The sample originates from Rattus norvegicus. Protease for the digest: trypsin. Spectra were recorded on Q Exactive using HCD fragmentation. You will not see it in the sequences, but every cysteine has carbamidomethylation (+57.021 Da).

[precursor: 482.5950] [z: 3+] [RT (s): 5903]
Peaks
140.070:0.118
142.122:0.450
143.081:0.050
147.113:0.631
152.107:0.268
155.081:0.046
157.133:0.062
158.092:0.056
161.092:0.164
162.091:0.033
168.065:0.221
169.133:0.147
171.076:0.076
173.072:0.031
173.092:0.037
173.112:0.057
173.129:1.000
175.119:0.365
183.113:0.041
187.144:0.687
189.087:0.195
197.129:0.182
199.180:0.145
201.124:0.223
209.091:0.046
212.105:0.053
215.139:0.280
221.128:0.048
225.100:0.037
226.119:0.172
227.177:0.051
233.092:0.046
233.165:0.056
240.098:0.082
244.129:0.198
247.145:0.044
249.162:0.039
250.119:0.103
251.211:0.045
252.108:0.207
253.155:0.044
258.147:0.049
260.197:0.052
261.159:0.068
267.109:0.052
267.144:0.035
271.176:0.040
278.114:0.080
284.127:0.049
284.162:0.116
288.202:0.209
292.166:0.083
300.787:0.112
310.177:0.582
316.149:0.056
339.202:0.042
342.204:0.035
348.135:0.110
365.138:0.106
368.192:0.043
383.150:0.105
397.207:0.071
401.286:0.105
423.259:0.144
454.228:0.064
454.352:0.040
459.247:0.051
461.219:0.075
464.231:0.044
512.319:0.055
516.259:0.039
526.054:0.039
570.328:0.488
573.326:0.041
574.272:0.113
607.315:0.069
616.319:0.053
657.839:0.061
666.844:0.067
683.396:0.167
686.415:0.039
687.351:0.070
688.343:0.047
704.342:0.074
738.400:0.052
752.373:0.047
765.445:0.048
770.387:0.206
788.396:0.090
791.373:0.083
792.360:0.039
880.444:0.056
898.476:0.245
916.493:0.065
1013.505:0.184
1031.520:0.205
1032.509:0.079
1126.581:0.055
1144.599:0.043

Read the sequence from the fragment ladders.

The 3+ precursor ion, m/z 482.5950, has neutral mass 1444.763 Da.

y ladder as read from the C-terminus, with water plus a proton (19.018) as the base:
y1 147.113: +128.095 = K
y2 310.177: +163.064 = Y
y3 423.259: +113.082 = L/I
y4 570.328: +147.069 = F
y? 788.396: +218.068 = a gap consistent with A + M(+15.99), or M + S
y? 916.493: +128.097 = K
y? 1031.520: +115.027 = D
y? 1144.599: +113.079 = L/I
Difference between MH+ and the last y ion: 301.17 = a gap that this step does not resolve

Reading, N- to C-terminus: [301.17]LDK[218.068]FLYK (unresolved stretches are given as masses). Read L as L or I.

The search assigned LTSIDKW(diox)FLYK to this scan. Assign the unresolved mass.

The gap of 301.17 is LTS, calculated 301.164.
The gap of 218.068 is W(diox), calculated 218.069.
The whole peptide comes to 1444.760 Da, against 1444.763 measured.

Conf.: 0.90
Assigned peaks: 147.113 [y1] | 310.177 [y2] | 423.259 [y3] | 570.328 [y4] | 788.396 [y5] | 916.493 [y6] | 1031.520 [y7] | 516.259 [y7^2] | 1144.599 [y8] | 616.319 [y9^2] | 666.844 [y10^2] | 215.139 [b2] | 292.166 [y2-H2O] | 1013.505 [y7-H2O] | 1126.581 [y8-H2O] | 607.315 [y9-H2O^2] | 657.839 [y10-H2O^2] | 197.129 [b2-H2O] | 284.162 [b3-H2O] | 187.144 [a2] | 316.149 [int(SID)]